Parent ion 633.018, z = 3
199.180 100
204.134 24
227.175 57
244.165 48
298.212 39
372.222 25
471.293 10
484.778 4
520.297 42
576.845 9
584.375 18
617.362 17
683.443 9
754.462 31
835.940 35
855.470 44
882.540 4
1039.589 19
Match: ILDSKDQNTQAVLVGAPK
Confidence: high
Could also be: -
Modifications: none
Calculated monoisotopic mass: 1896.0316 Da
Protein match: Histidine--tRNA ligase (hisS, Q88PJ6)
Protein's organism: Pseudomonas putida
Peaks accounted for:
mz,ion
199.180,a2
227.175,b2
244.165,y2
372.222,y4
471.293,y5
584.375,y6
683.443,y7
835.940,y16^2+
882.540,y9

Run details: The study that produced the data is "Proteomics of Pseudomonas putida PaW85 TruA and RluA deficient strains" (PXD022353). Biological source: Pseudomonas putida KT2440. Sample conditions: strain: PaW85 (KT2440 isogenic); material: whole cells; genotype: rluA deletion; medium: M9 glucose + casamino acids; time: mid-log phase. Peptides were generated by digestion with trypsin. Instrument of acquisition: LTQ Orbitrap XL.